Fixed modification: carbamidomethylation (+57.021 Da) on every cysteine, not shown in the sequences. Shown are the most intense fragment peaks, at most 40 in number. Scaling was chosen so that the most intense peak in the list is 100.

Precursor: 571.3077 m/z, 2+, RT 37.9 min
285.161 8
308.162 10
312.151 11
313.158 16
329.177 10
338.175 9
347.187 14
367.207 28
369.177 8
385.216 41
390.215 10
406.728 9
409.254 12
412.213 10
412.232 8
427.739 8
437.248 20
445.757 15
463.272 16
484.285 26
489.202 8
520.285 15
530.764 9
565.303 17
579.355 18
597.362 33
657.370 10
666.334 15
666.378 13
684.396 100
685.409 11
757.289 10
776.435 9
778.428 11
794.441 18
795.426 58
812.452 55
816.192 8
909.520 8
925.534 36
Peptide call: DTLQSLVHTK
Chance of being right: 99%
Molecular formula: C49H84N14O17
Monoisotopic mass: 1140.6139 Da
Intensity explained: 66%
Backbone bonds with an ion: 6 of 9
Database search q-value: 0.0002
Observed mass: 1140.601 Da
Order not fixed by the main ion series: D1-T2, H8-K10
Assigned peaks: 312.151 (b3-H2O); 329.177 (internal LQS); 367.207 (y3-H2O); 385.216 (y3); 406.728 (y7++); 437.248 (internal SLVH); 463.272 (y8++); 484.285 (y4); 579.355 (y5-H2O); 597.362 (y5); 666.378 (y6-H2O); 684.396 (y6); 794.441 (y7-H2O); 795.426 (y7-NH3); 812.452 (y7); 925.534 (y8)

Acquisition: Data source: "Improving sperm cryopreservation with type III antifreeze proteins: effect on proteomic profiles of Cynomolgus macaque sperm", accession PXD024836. Sample details: organism: Macaca fascicularis; material: sperm. Enzyme: trypsin. Spectra from timsTOF Pro.